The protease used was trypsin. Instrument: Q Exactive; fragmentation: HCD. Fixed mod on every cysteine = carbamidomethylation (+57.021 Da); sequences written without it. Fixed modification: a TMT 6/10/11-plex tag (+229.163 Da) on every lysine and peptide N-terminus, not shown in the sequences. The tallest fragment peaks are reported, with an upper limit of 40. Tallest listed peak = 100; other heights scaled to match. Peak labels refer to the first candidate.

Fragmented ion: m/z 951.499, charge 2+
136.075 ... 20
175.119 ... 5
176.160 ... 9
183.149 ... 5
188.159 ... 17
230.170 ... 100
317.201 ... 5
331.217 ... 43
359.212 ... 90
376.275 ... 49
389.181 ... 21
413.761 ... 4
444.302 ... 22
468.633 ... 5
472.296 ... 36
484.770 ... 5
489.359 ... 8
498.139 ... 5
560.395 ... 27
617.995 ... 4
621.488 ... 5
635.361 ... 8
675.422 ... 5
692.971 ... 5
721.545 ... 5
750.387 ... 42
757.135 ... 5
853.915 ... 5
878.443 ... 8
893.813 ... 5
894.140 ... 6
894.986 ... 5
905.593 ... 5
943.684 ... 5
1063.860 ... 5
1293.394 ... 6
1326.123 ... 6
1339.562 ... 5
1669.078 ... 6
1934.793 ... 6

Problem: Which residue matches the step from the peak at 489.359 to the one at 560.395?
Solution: The interval measures 71.036 and matches alanine (A), residue mass 71.037.

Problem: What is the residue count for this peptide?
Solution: 12 residues in total.

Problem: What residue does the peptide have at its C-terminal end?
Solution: Lysine, K.

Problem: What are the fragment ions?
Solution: 376.275 [y1] | 489.359 [y2] | 560.395 [y3] | 675.422 [y4] | 359.212 [b1] | 472.296 [b2] | 635.361 [b3] | 750.387 [b4] | 878.443 [b5] | 331.217 [a1] | 444.302 [a2] | 136.075 [imm Y] | 230.170 [tag ion]

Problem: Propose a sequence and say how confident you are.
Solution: EIYDQYGEDALK
Conf.: 99%

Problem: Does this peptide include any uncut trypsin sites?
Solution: Zero.

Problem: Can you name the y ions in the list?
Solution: y1, y2, y3 and y4.

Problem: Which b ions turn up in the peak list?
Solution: b1, b2, b3, b4 and b5.